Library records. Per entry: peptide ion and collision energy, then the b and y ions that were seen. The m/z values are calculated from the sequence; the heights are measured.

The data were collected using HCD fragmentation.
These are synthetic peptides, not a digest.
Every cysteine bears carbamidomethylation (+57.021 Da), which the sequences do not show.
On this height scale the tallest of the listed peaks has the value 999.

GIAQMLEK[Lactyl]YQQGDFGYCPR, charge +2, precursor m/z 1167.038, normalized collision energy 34
171.113 | 761 [b2]
175.119 | 417 [y1]
242.150 | 456 [b3]
272.172 | 999 [y2]
370.208 | 262 [b4]
501.249 | 285 [b5]
614.333 | 131 [b6]
652.287 | 208 [y5]
743.376 | 104 [b7]
971.404 | 242 [y8]

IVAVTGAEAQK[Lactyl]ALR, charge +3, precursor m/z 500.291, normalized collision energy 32
175.119 | 999 [y1]
213.160 | 539 [b2]
280.182 | 87 [y4^2]
284.197 | 223 [b3]
288.203 | 216 [y2]
344.211 | 39 [y5^2]
359.240 | 424 [y3]
379.730 | 56 [y6^2]
383.265 | 38 [b4]
444.251 | 30 [y7^2]
479.769 | 19 [y8^2]
484.313 | 77 [b5]
508.280 | 21 [y9^2]
541.334 | 83 [b6]
558.804 | 38 [y10^2]
559.356 | 465 [y4]
570.817 | 14 [b11^2]
606.335 | 2 [b12^2]
612.372 | 52 [b7]
687.415 | 377 [y5]
693.391 | 2 [y13^2]
741.414 | 152 [b8]
758.452 | 350 [y6]
812.451 | 14 [b9]
887.495 | 135 [y7]
940.510 | 14 [b10]
958.532 | 54 [y8]
1015.553 | 117 [y9]
1116.601 | 136 [y10]
1286.706 | 3 [y12]

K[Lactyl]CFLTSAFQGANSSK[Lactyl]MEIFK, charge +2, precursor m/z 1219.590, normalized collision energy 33
147.113 | 340 [y1]
294.181 | 594 [y2]
536.308 | 580 [y4]
667.348 | 999 [y5]
1283.630 | 843 [y11]
1558.757 | 626 [y13]
1716.826 | 419 [y15]

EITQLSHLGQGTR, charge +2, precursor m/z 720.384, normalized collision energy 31
175.119 | 999 [y1]
243.134 | 125 [b2]
276.167 | 59 [y2]
344.182 | 185 [b3]
384.709 | 16 [y7^2]
461.247 | 67 [y4]
472.240 | 130 [b4]
484.767 | 93 [y9^2]
518.268 | 267 [y5]
548.797 | 95 [y10^2]
554.293 | 48 [b10^2]
585.324 | 46 [b5]
599.320 | 446 [y11^2]
631.352 | 124 [y6]
655.862 | 80 [y12^2]
672.356 | 13 [b6]
768.411 | 240 [y7]
855.443 | 443 [y8]
922.499 | 33 [b8]
968.527 | 221 [y9]
979.521 | 80 [b9]
1096.586 | 82 [y10]
1197.633 | 73 [y11]
1265.648 | 10 [b12]

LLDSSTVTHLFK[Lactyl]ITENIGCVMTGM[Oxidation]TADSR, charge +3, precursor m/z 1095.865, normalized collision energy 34
175.119 | 738 [y1]
227.175 | 210 [b2]
262.151 | 999 [y2]
342.202 | 164 [b3]
377.178 | 175 [y3]
549.263 | 183 [y5]
707.882 | 252 [b12^2]
753.320 | 332 [y7]
854.367 | 446 [y8]
985.408 | 581 [y9]
1067.573 | 229 [b10]
1084.476 | 229 [y10]
1214.642 | 313 [b11]
1414.758 | 412 [b12]
1527.842 | 266 [b13]

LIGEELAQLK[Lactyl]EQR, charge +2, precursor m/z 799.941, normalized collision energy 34
175.119 | 404 [y1]
227.175 | 280 [b2]
284.197 | 106 [b3]
303.178 | 197 [y2]
413.239 | 58 [b4]
432.220 | 167 [y3]
542.282 | 101 [b5]
632.336 | 310 [y4]
745.420 | 326 [y5]
854.462 | 29 [b8]
873.479 | 405 [y6]
944.516 | 859 [y7]
1057.600 | 452 [y8]
1186.643 | 360 [y9]
1315.685 | 100 [y10]
1372.707 | 999 [y11]

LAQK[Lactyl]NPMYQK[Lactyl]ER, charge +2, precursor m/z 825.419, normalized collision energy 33
175.119 | 68 [y1]
185.128 | 56 [b2]
304.162 | 32 [y2]
313.187 | 92 [b3]
504.278 | 68 [y3]
512.250 | 58 [y7^2]
513.303 | 74 [b4]
627.346 | 24 [b5]
632.336 | 94 [y4]
795.400 | 139 [y5]
926.440 | 68 [y6]
1023.493 | 999 [y7]
1137.536 | 514 [y8]
1337.652 | 188 [y9]
1465.710 | 28 [y10]